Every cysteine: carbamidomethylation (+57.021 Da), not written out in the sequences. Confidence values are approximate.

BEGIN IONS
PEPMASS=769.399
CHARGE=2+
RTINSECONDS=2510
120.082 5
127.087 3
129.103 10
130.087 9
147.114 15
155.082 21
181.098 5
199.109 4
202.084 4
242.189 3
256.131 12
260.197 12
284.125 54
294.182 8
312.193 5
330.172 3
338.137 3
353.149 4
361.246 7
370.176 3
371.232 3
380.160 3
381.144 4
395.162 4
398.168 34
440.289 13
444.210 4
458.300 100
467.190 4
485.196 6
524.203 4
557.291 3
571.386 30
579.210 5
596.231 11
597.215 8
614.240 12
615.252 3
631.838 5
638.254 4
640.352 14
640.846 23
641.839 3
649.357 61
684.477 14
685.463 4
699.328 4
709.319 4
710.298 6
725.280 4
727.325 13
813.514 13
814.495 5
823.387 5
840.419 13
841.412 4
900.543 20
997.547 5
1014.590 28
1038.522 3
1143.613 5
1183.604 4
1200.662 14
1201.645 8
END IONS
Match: [-17.0265]-QEPGENSEILPTLK
Conf.: 99%
Alternative assignments: none in contention
Bond coverage: 12 of 13; From protein: Glutathione peroxidase 3 (GPX3, P22352); Observed mass: 1536.783 Da
Explained peaks: 127.087: internal-PG-CO, 129.103: y1-H2O, 130.087: y1-NH3, 147.114: y1, 155.082: internal-PG, 181.098: internal-PT-H2O, 199.109: internal-PT, 202.084: internal-NS, 242.189: y2-H2O, 260.197: y2, 284.125: internal-EPG, 294.182: internal-LPT-H2O, 312.193: internal-LPT, 338.137: b3, 361.246: y3, 395.162: b4, 398.168: internal-PGEN, 440.289: y4-H2O, 444.210: internal-NSEI, 458.300: y4, 524.203: b5, 571.386: y5, 638.254: b6, 640.352: y12-H2O^2, 640.846: y12-NH3^2, 649.357: y12^2, 684.477: y6, 725.280: b7, 813.514: y7, 900.543: y8, 1014.590: y9, 1200.662: y11

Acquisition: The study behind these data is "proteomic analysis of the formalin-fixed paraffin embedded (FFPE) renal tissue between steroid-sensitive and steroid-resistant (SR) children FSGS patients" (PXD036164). organism=Homo sapiens. Recorded for this sample: material: kidney biopsy, formalin-fixed paraffin-embedded; clinical group: focal segmental glomerulosclerosis (children). Protease for the digest: trypsin. Acquired on Q Exactive HF with HCD.